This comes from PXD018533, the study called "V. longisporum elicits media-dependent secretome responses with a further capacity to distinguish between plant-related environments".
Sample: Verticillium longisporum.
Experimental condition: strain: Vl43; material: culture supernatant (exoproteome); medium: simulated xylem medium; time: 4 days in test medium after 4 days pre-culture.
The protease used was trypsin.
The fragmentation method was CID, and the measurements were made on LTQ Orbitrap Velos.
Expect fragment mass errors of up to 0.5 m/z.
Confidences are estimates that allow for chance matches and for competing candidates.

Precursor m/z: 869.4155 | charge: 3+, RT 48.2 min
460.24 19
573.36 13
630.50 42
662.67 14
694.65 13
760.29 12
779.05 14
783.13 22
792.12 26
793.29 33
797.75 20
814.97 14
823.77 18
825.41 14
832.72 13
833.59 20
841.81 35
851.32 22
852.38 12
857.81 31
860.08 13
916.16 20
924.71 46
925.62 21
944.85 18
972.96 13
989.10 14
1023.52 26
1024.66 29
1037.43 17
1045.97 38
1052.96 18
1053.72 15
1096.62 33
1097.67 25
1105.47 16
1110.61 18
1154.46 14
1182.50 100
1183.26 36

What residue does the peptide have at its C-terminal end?
Residue: arginine (R).

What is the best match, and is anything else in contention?
IEGDSGC[Carbamidomethyl]GTTLQHNLVMYGIVADR [secure]

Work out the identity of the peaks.
460.24,y4
573.36,y5
630.50,y6
694.65,y12++
793.29,y7
814.97,y14++
841.81,b16++
916.16,y16++
924.71,y8
925.62,y8 M+1
944.85,y17++
989.10,b18++
1023.52,y9
1024.66,y18++
1052.96,y19++
1096.62,y20++
1154.46,y21++
1182.50,y22++

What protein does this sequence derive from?
Tyrosinase copper-binding domain-containing protein (BN1723_012874, A0A0G4LMV7), residues 297 to 320; it is shared, with other genes numbering 1.

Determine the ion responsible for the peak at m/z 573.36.
m/z 573.36, ion y5, the last 5 residues (IVADR), charge 1+.

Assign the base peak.
The ion observed at m/z 1182.50 is y22++. It represents the last 22 residues (GDSGCGTTLQHNLVMYGIVADR), charge 2+.

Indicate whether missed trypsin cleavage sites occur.
Count: 0.